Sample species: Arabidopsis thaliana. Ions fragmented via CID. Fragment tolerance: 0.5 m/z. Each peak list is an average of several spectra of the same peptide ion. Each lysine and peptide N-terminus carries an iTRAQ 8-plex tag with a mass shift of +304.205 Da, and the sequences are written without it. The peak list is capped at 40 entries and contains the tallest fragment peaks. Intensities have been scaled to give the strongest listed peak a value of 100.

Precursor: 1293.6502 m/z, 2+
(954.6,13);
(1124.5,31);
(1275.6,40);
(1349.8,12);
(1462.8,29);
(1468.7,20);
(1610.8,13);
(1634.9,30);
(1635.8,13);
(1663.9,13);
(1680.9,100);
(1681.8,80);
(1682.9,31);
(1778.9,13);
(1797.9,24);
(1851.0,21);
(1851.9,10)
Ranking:
1) TVGGGDDAFNTFFSETGAGK (prob. 0.60)
Matched peaks:
- 1462.8: y_11
- 1680.9: y_13 +AF
- 1124.5: b_9
- 1663.9: y_13-NH3
- 1778.9: y_14-NH3
- 1468.7: b_12-H2O
- 1681.8: y_13 M+1